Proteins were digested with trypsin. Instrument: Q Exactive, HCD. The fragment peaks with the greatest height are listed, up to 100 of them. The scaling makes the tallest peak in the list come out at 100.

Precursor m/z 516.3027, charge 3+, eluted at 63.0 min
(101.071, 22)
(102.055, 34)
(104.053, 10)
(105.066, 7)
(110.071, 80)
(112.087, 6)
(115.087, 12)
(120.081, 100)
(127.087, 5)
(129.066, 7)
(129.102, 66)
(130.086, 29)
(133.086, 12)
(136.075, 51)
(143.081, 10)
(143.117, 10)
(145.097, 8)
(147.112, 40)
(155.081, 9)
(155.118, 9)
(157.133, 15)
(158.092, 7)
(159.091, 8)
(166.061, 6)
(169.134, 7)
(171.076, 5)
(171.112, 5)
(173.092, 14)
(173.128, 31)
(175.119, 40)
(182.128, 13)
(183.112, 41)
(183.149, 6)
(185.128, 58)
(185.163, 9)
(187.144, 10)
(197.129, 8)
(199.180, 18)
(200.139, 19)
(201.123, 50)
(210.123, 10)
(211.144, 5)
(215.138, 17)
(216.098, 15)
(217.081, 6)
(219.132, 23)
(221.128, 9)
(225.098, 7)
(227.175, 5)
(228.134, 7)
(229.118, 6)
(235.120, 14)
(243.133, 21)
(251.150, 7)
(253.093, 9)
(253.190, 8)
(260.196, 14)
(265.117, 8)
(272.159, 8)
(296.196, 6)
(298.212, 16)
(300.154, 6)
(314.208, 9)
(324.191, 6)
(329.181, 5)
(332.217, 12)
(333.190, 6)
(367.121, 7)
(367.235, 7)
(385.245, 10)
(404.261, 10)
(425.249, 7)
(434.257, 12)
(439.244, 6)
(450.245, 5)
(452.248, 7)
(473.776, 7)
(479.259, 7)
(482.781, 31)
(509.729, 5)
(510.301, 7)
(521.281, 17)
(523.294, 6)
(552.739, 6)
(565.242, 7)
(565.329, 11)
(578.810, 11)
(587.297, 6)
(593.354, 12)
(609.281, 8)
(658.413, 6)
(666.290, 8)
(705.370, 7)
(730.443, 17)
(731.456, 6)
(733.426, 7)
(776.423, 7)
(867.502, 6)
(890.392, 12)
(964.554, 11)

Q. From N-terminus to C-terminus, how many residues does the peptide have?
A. Residue count: 14.

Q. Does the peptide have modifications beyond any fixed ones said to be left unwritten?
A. No reportable modification.

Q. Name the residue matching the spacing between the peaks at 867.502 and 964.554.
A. The peaks are 97.052 apart, matching proline (P) with residue mass 97.053.

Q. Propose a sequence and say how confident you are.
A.
1. QVLELPHSAAQLLK	0.99

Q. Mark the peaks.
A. 147.112 -> y1; 260.196 -> y2; 187.144 -> y3^2; 730.443 -> y7; 867.502 -> y8; 434.257 -> y8^2; 964.554 -> y9; 482.781 -> y9^2; 228.134 -> b2; 129.102 -> y1-H2O; 130.086 -> y1-NH3; 425.249 -> y8-H2O^2; 473.776 -> y9-H2O^2; 210.123 -> b2-H2O; 324.191 -> b3-NH3; 452.248 -> b4-H2O; 565.329 -> b5-H2O; 479.259 -> b9-H2O^2; 578.810 -> b11-H2O^2; 101.071 -> a1; 200.139 -> a2; 510.301 -> precursor-H2O^3; 102.055 -> imm. E; 110.071 -> imm. H

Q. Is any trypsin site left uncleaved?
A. Missed sites: 0.

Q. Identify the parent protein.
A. Protein ecdysoneless (ecd, Q9W032), residues 230 to 243.

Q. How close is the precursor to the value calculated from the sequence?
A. m/z calculated: 516.3032. Resulting error: -1.0 ppm.

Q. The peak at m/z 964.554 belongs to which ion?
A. For m/z 964.554, the assignment is y9: the last 9 residues (PHSAAQLLK), charge 1+.